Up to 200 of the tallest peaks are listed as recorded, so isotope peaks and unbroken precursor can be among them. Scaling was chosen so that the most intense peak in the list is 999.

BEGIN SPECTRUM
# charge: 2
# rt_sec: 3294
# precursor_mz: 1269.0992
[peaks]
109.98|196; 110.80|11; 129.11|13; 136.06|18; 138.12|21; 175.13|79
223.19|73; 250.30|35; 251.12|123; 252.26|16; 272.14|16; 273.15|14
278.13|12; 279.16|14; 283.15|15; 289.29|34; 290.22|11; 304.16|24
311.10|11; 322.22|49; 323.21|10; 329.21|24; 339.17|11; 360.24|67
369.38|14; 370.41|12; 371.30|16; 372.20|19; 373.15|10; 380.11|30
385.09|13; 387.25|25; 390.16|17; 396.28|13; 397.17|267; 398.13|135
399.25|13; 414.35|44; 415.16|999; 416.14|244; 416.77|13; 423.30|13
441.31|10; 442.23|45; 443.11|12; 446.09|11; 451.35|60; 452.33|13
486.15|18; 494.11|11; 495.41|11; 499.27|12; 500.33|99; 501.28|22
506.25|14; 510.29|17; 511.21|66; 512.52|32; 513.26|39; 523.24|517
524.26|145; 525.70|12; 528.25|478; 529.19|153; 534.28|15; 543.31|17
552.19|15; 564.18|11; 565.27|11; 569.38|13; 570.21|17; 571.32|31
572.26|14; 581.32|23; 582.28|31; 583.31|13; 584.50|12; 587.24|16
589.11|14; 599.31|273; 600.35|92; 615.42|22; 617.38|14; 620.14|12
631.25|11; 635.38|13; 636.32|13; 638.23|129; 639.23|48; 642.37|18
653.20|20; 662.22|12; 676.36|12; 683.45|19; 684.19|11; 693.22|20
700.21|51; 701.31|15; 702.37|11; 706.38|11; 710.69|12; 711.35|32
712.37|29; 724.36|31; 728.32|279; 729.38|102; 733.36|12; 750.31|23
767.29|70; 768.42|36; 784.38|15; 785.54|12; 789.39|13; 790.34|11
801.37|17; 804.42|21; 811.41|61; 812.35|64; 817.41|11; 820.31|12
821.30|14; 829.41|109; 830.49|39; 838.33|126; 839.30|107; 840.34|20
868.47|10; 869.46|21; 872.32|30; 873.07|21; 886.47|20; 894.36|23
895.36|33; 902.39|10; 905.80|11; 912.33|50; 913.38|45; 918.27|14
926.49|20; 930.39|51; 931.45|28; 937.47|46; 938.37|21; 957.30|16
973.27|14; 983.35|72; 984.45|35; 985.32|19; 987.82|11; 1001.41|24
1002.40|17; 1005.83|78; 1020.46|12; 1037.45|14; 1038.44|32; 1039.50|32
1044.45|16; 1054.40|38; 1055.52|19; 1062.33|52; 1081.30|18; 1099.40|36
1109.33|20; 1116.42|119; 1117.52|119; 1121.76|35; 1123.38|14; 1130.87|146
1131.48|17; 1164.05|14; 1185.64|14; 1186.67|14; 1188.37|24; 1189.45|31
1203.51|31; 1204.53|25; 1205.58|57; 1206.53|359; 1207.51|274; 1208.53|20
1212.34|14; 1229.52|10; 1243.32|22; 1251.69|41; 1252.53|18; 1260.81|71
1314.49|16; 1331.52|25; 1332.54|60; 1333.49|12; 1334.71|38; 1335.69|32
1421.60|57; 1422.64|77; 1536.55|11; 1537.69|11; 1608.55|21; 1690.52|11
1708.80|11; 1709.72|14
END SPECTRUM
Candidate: NYHIAETTADSKPATVAEDYANR
Estimated confidence: confident, 99%
Mods: none | Precursor mass error: +0.3 ppm | Intensity explained: 65% | Backbone bonds with an ion: 20 of 22 | Precursor neutral mass: 2536.184 Da
Fragment assignments: 109.98 is immonium H; 175.13 is y1; 289.29 is y2; 360.24 is y3; 387.25 is a3; 397.17 is b3-H2O; 415.16 is b3; 416.14 is b3 M+1; 500.33 is a4; 511.21 is b4-NH3; 523.24 is y4; 524.26 is y4 M+1; 528.25 is b4; 529.19 is b4 M+1; 571.32 is a5; 581.32 is b5-H2O; 582.28 is b5-NH3; 583.31 is b5-NH3 M+1; 599.31 is b5; 600.35 is b5 M+1; 638.23 is y5; 639.23 is y5 M+1; 728.32 is b6; 729.38 is b6 M+1; 767.29 is y6; 768.42 is y6 M+1; 804.42 is y15^2+; 811.41 is b7-H2O; 812.35 is b7-NH3; 829.41 is b7; 830.49 is b7 M+1; 838.33 is y7; 912.33 is b8-H2O; 930.39 is b8; 931.45 is b8 M+1; 937.47 is y8; 938.37 is y8 M+1; 983.35 is b9-H2O; 1001.41 is b9; 1002.40 is b9 M+1; 1038.44 is y9; 1099.40 is b10-NH3; 1116.42 is b10; 1130.87 is y21^2+; 1189.45 is y11-NH3; 1203.51 is b11; 1204.53 is b11 M+1; 1206.53 is y11; 1207.51 is y11 M+1; 1331.52 is b12; 1334.71 is y12; 1335.69 is y12 M+1; 1421.60 is y13

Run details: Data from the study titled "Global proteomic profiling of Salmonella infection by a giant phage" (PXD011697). The sample was prepared from Salmonella phage SPN3US. Recorded for this sample: material: cells; medium: M9CA medium with glucose. Digestion enzyme: trypsin. The instrument used was Orbitrap Fusion Lumos. Fragments were measured at unit resolution, so match them within 0.5 m/z.